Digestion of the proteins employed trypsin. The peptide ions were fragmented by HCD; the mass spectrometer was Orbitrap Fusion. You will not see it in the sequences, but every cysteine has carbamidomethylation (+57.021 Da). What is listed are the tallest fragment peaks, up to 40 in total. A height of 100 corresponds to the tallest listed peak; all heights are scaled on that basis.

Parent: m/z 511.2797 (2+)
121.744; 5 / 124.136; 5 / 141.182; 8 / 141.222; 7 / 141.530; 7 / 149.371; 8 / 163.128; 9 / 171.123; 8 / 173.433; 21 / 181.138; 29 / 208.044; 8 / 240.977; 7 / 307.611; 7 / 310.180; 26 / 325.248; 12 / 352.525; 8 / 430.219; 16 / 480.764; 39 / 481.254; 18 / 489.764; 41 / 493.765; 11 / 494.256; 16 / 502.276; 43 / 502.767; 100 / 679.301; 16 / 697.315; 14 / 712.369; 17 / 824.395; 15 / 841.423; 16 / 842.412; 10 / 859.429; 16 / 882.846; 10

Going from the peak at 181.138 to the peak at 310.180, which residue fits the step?
Spacing 129.042 -> glutamate (E), residue mass 129.043.

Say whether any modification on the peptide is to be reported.
The answer is yes: a heavy SILAC label on R1, a heavy SILAC label on R2 and a heavy SILAC label on R7.

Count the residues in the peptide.
Residue count: 7.

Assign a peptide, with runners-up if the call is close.
1) R[Label:13C(6)]R[Label:13C(6)]EEEER[Label:13C(6)]: 0.95

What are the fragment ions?
163.128 → y1-H2O
181.138 → y1
310.180 → y2
325.248 → b2
430.219 → y6(2+)
502.276 → p-H2O(2+)
502.767 → p-NH3(2+)
679.301 → y5-H2O
697.315 → y5
712.369 → b5
824.395 → b6-NH3
841.423 → b6
842.412 → y6-NH3
859.429 → y6

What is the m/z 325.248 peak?
At m/z 325.248 the ion is b2, which denotes the first 2 residues (RR), charge 1+.